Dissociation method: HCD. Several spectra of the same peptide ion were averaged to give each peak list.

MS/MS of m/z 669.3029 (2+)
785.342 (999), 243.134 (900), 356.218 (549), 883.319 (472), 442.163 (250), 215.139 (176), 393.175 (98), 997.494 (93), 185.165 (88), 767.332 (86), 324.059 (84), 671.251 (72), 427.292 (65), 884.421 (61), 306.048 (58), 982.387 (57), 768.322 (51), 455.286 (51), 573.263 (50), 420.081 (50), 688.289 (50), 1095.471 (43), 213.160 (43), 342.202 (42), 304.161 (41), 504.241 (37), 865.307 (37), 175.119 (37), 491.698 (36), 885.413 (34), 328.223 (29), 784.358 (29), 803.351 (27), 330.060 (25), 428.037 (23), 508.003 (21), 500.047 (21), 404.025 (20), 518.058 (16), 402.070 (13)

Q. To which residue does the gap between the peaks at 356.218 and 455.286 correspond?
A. They sit 99.068 apart, and that matches valine (V) (residue mass 99.068).

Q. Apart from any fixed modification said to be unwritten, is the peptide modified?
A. Yes. Mods: deamidation on N6 and phosphorylation on S7.

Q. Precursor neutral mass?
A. 1336.591 Da [(m/z − 1.00728) × 2].

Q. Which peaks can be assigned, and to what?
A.
175.12: y1 +R
304.16: y2 +E
504.24: y4 +AE
883.32: y7 +PN[+0.9840]S[+79.9663]
442.16: y7^2
982.39: y8 +V
491.70: y8^2
1095.47: y9 +I
243.13: b2 +LE
356.22: b3 +I
455.29: b4 +V
573.26: y5-98
688.29: y6-98
785.34: y7-98
865.31: y7-18
393.18: y7-98^2
997.49: y9-98
215.14: a2
328.22: a3
427.29: a4
185.17: int. IV-28
213.16: int. IV
342.20: int. EIV

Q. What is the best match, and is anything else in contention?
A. LEIVPN[+0.9840]S[+79.9663]AEER (prob. 0.99)

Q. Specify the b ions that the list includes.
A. b2, b3 and b4.

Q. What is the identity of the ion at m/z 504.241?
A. What appears at m/z 504.241 is y4, namely the last 4 residues (AEER), charge 1+.